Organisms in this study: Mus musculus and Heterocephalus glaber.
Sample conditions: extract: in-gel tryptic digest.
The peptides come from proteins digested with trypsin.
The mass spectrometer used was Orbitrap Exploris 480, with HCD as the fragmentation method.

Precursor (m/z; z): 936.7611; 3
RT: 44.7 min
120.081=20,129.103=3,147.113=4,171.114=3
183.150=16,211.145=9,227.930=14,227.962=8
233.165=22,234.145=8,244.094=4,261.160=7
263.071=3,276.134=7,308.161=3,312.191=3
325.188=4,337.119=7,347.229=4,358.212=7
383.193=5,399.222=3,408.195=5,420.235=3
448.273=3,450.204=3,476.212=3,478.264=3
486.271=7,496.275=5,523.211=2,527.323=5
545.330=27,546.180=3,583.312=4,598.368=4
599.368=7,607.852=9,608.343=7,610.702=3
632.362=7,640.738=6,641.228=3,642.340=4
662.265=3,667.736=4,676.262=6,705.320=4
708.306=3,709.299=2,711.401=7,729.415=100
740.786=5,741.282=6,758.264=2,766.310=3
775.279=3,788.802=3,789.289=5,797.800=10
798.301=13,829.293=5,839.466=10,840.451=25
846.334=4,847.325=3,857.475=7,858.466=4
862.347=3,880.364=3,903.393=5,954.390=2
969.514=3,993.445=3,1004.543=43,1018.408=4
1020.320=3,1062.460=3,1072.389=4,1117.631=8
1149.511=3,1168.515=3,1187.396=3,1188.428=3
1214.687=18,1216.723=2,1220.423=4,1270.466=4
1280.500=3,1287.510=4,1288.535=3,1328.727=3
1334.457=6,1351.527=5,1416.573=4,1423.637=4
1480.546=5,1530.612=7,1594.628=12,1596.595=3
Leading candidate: FIM(ox)DGWHDM(ox)DAENPLFQPSPTLSK, secure, 99%
PTMs: oxidation on M3 and oxidation on M9; Intensity explained: 72%; Cleavages seen: 19 of 23; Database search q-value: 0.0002; Neutral mass: 2807.261 Da; Residues the ladder does not order: F1-I2, D4-W6, M9-D10
Assignments: y1 (147.113); y2 (234.145); y3 (347.229); y4 (448.273); y5 (545.330); y6 (632.362); y7 (729.415); y8 (857.475); y9 (1004.543); y10 (1117.631); y11 (1214.687); y11^2+ (607.852); y12 (1328.727); b2 (261.160); b3 (408.195); b6 (766.310); b7 (903.393); b8 (1018.408); b10^2+ (640.738); b11 (1351.527); b11^2+ (676.262); b12 (1480.546); b12^2+ (740.786); b13^2+ (797.800); b14^2+ (846.334); y1-H2O (129.103); y5-H2O (527.323); y7-H2O (711.401); y8-H2O (839.466); y8-NH3 (840.451); y8-H2O^2+ (420.235); b11-CH4SO (1287.510); b13-H2O^2+ (788.802); b13-NH3^2+ (789.289); a2 (233.165); internal PL-CO (183.150); internal PL (211.145); internal EN (244.094); internal M(ox)D (263.071); internal FQ (276.134); internal PTL (312.191); internal NPL (325.188); internal PLF (358.212); internal PSPT (383.193); internal SPTL (399.222); internal PLFQ (486.271); internal PSPTL (496.275); internal PSPTLS (583.312); F immonium (120.081); b12^2+ iso1 (741.282); b13^2+ iso1 (798.301)